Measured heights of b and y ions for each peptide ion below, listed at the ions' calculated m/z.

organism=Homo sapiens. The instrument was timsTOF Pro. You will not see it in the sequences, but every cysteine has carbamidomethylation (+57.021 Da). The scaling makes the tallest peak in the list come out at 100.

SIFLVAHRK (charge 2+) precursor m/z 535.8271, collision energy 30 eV
- 348.192;36 b(3)
- 440.273;32 y(3)
- 461.276;100 b(4)
- 511.310;64 y(4)
- 610.378;60 y(5)
- 723.462;24 y(6)
- 870.531;40 y(7)

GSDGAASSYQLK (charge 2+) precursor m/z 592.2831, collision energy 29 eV
- 260.088;46 b(3)
- 317.109;87 b(4)
- 388.146;86 b(5)
- 388.255;26 y(3)
- 459.183;54 b(6)
- 551.319;74 y(4)
- 638.351;96 y(5)
- 725.383;79 y(6)
- 796.420;100 y(7)
- 867.457;62 y(8)
- 924.479;66 y(9)
- 1039.505;43 y(10)

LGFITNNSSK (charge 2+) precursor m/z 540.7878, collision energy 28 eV
- 318.181;68 b(3)
- 321.177;16 y(3)
- 549.263;29 y(5)
- 646.356;16 b(6)
- 650.310;100 y(6)
- 763.394;15 y(7)
- 847.431;36 b(8)
- 910.463;44 y(8)
- 967.484;19 y(9)

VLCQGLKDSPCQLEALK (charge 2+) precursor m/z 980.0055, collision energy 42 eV
- 331.234;49 y(3)
- 460.277;29 y(4)
- 501.249;100 b(4)
- 558.270;13 b(5)
- 799.449;43 b(7)
- 914.476;38 b(8)
- 958.503;23 y(8)
- 1045.535;30 y(9)
- 1160.562;31 y(10)
- 1288.657;56 y(11)
- 1699.814;53 b(15)

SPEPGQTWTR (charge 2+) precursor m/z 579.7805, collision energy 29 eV
- 276.167;32 y(2)
- 314.135;52 b(3)
- 462.246;32 y(3)
- 468.209;29 b(5)
- 563.294;24 y(4)
- 596.267;44 b(6)
- 691.352;23 y(5)
- 748.374;50 y(6)
- 845.426;100 y(7)
- 883.394;15 b(8)
- 974.469;6 y(8)
- 984.442;34 b(9)

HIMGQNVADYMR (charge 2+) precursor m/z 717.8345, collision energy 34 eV
- 251.150;53 b(2)
- 306.159;20 y(2)
- 382.191;50 b(3)
- 439.212;35 b(4)
- 469.223;73 y(3)
- 567.271;20 b(5)
- 584.250;38 y(4)
- 655.287;30 y(5)
- 681.314;42 b(6)
- 754.355;29 y(6)
- 780.382;34 b(7)
- 851.419;45 b(8)
- 868.398;25 y(7)
- 966.446;24 b(9)
- 996.457;21 y(8)
- 1053.478;39 y(9)
- 1184.519;100 y(10)
- 1260.550;9 b(11)
- 1297.603;23 y(11)

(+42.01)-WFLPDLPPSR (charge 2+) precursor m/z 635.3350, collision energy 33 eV
- 229.097;100 b(1)
- 376.166;53 b(2)
- 489.250;52 b(3)
- 569.341;58 y(5)
- 684.367;36 y(6)
- 781.420;83 y(7)
- 894.504;66 y(8)
- 1041.573;27 y(9)
- 1095.551;10 b(9)

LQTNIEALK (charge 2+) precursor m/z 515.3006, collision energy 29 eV
- 242.150;54 b(2)
- 260.197;50 y(2)
- 331.234;50 y(3)
- 460.277;31 y(4)
- 687.404;17 y(6)
- 788.451;100 y(7)
- 916.510;42 y(8)

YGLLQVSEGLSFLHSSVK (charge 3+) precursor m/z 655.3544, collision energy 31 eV
- 334.176;64 b(3)
- 420.245;78 y(4)
- 447.260;36 b(4)
- 452.748;96 y(8) 2+
- 509.290;53 y(9) 2+
- 537.801;100 y(10) 2+
- 557.304;75 y(5)
- 575.319;59 b(5)
- 602.322;51 y(11) 2+
- 645.838;89 y(12) 2+
- 670.388;11 y(6)
- 674.387;63 b(6)
- 695.372;57 y(13) 2+
- 759.402;58 y(14) 2+
- 815.944;84 y(15) 2+
- 816.425;83 b(15) 2+
- 817.457;86 y(7)
- 872.486;42 y(16) 2+
- 900.996;25 y(17) 2+
- 904.489;31 y(8)
- 909.475;59 b(17) 2+
- 1060.567;26 b(10)
- 1074.594;63 y(10)
- 1290.669;11 y(12)
- 1389.737;11 y(13)

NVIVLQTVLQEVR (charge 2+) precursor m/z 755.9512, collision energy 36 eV
- 327.203;40 b(3)
- 403.230;33 y(3)
- 426.271;33 b(4)
- 531.289;35 y(4)
- 539.355;47 b(5)
- 644.373;23 y(5)
- 667.414;29 b(6)
- 743.441;21 y(6)
- 768.461;23 b(7)
- 844.489;31 y(7)
- 972.547;45 y(8)
- 980.614;9 b(9)
- 1085.631;100 y(9)
- 1108.672;13 b(10)
- 1184.700;47 y(10)
- 1237.715;6 b(11)
- 1297.784;11 y(11)

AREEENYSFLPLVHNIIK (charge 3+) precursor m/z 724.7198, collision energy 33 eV
- 446.693;34 b(7) 2+
- 467.298;36 y(8) 2+
- 487.324;31 y(4)
- 490.209;100 b(8) 2+
- 563.744;59 b(9) 2+
- 615.273;15 b(5)
- 620.286;36 b(10) 2+
- 624.383;16 y(5)
- 668.812;41 b(11) 2+
- 722.422;22 y(12) 2+
- 723.451;14 y(6)
- 725.354;26 b(12) 2+
- 729.316;74 b(6)
- 774.888;27 b(13) 2+
- 836.535;51 y(7)
- 843.418;34 b(14) 2+
- 892.380;43 b(7)
- 933.588;54 y(8)
- 956.981;15 b(16) 2+
- 979.412;18 b(8)
- 1013.523;22 b(17) 2+
- 1046.672;14 y(9)
- 1126.480;20 b(9)
- 1193.740;6 y(10)
- 1239.564;31 b(10)
- 1280.772;16 y(11)
- 1449.701;16 b(12)

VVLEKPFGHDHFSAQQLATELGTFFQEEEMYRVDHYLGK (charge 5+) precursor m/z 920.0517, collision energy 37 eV
- 441.271;94 b(4)
- 480.282;54 y(4)
- 494.272;56 y(8) 2+
- 569.366;53 b(5)
- 617.341;26 y(5)
- 732.367;11 y(6)
- 834.888;64 y(13) 2+
- 846.928;27 b(15) 2+
- 898.917;40 y(14) 2+
- 910.958;98 b(16) 2+
- 967.500;66 b(17) 2+
- 972.451;25 y(15) 2+
- 987.537;80 y(8)
- 1003.018;42 b(18) 2+
- 1007.567;61 b(9)
- 1045.986;64 y(16) 2+
- 1053.542;65 b(19) 2+
- 1096.510;40 y(17) 2+
- 1118.063;58 b(20) 2+
- 1122.594;27 b(10)
- 1125.020;89 y(18) 2+
- 1174.605;60 b(21) 2+
- 1181.562;100 y(19) 2+
- 1246.084;66 y(20) 2+
- 1296.607;52 y(21) 2+
- 1539.726;12 y(12)

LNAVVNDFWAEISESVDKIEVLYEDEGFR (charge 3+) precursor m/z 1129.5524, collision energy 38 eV
- 299.171;32 b(3)
- 398.240;92 b(4)
- 497.308;67 b(5)
- 611.351;24 b(6)
- 1059.526;29 b(9)
- 1130.560;80 b(20) 2+
- 1130.563;100 b(10)
- 1164.566;19 y(20) 2+
- 1318.168;46 b(23) 2+
- 1388.653;41 y(23) 2+
- 1445.675;20 y(24) 2+
- 1495.209;26 y(25) 2+